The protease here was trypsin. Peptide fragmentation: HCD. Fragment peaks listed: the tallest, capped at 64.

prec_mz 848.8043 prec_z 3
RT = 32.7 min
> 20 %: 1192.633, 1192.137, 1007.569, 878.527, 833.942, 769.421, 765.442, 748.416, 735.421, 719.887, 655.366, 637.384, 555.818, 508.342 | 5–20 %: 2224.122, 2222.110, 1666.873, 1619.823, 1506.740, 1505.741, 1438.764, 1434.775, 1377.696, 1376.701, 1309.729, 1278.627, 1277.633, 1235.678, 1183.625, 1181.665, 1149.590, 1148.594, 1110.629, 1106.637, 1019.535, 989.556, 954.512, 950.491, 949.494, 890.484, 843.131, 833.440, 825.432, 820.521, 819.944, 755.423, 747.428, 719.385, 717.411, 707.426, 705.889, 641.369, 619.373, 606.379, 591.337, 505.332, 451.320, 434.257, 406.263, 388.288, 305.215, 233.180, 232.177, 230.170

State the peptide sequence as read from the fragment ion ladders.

The precursor has m/z 848.8043 and charge 3+, which gives a neutral mass of 2543.391 Da.

With water plus a proton (19.018) as the starting point, the y ladder from the C-terminus reads:
y1 451.320: +432.302 = K(+304.21)
y2 508.342: +57.022 = G
y3 637.384: +129.042 = E
y4 765.442: +128.058 = Q
y5 878.527: +113.085 = L/I
y6 1007.569: +129.042 = E
y7 1106.637: +99.068 = V
y8 1235.678: +129.041 = E
y10 1434.775: +199.097 = a gap that could be A + Q
Remainder from the last y ion to MH+: 1109.62 = an unresolved gap

b-ion ladder, read starting at the N-terminus, from a single proton (1.007):
b1 434.257: +433.250 = E with the terminal +304.21
b ion 1110.629: +676.372 = an unresolved gap
b ion 1181.665: +71.036 = A
b ion 1309.729: +128.064 = Q
b ion 1438.764: +129.035 = E
b ion 1666.873: +228.109 = a gap that could be D + L/I, or E + V, or M + P

Sequence with mass gaps: [TMTpro]-E<gap 676.372>AQEVELQEGK[TMTpro]. Leu and Ile weigh the same, so both are written L.

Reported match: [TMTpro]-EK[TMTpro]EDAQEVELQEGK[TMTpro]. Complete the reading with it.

K[TMTpro]ED weighs 676.372, for the gap of 676.372.
The peptide's calculated mass is 2543.390 Da.

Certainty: almost certain
Annotation: 305.215 -> tag ion, 406.263 -> a1+, 434.257 -> b1+, 451.320 -> y1+, 508.342 -> y2+, 555.818 -> b4++, 591.337 -> b5++, 619.373 -> y3-H2O+, 637.384 -> y3+, 655.366 -> b6++, 719.887 -> b7++, 747.428 -> y4-H2O+, 748.416 -> y4-NH3+, 765.442 -> y4+, 769.421 -> b8++, 825.432 -> b9-NH3++, 833.942 -> b9++, 843.131 -> p-NH3+++, 878.527 -> y5+, 890.484 -> b10++, 954.512 -> b11++, 989.556 -> y6-H2O+, 1007.569 -> y6+, 1106.637 -> y7+, 1110.629 -> b4+, 1181.665 -> b5+, 1235.678 -> y8+, 1309.729 -> b6+, 1434.775 -> y10+, 1438.764 -> b7+, 1666.873 -> b9+